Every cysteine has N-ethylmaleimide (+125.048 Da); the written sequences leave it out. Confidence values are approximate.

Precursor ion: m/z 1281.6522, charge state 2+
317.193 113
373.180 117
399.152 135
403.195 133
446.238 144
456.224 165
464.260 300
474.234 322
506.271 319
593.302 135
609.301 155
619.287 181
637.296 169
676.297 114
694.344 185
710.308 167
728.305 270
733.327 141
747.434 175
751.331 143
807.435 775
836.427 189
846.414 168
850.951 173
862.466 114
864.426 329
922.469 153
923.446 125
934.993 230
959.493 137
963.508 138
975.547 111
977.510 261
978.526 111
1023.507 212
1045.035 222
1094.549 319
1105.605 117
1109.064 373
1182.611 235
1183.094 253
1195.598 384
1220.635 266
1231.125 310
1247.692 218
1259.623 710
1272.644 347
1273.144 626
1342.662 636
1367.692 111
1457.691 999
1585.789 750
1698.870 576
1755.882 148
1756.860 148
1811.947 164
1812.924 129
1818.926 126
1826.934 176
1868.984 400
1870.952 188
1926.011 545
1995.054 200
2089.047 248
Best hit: TPFGAYGGLLKDFTATDLTEFAAR, almost certain, 99%
Calculated mass: 2561.2802 Da
Error: +3.8 ppm
Matched intensity: 76%
From protein: 3-ketoacyl-CoA thiolase, mitochondrial (Acaa2, P13437)
Protein's organism: Rattus norvegicus
Neutral mass: 2561.290 Da
Peak assignments:
317.193 113 y3
373.180 117 n/a
399.152 135 n/a
403.195 133 b4
446.238 144 a5
456.224 165 b5-18
464.260 300 y4
474.234 322 b5
506.271 319 n/a
593.302 135 y5
609.301 155 a6
619.287 181 b6-18
637.296 169 b6
676.297 114 b7-18
694.344 185 y6
710.308 167 n/a
728.305 270 n/a
733.327 141 b8-18
747.434 175 n/a
751.331 143 b8
807.435 775 y7
836.427 189 a9
846.414 168 b9-18
850.951 173 n/a
862.466 114 n/a
864.426 329 b9
922.469 153 y8
923.446 125 n/a
934.993 230 b18^2
959.493 137 b10-18
963.508 138 y18^2
975.547 111 n/a
977.510 261 b10
978.526 111 n/a
1023.507 212 y9
1045.035 222 y19^2
1094.549 319 y10
1105.605 117 b11
1109.064 373 y21^2
1182.611 235 y22^2
1183.094 253 n/a
1195.598 384 y11
1220.635 266 b12
1231.125 310 y23^2
1247.692 218 n/a
1259.623 710 n/a
1272.644 347 parent-18^2
1273.144 626 parent-17^2
1342.662 636 y12
1367.692 111 b13
1457.691 999 y13
1585.789 750 y14
1698.870 576 y15
1755.882 148 b17
1756.860 148 n/a
1811.947 164 y16
1812.924 129 n/a
1818.926 126 n/a
1826.934 176 n/a
1868.984 400 y17
1870.952 188 n/a
1926.011 545 y18
1995.054 200 n/a
2089.047 248 y19

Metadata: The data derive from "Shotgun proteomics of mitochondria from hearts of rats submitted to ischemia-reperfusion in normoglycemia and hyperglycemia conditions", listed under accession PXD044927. The material is from Rattus norvegicus. Protease used: trypsin. The instrument was Q Exactive HF.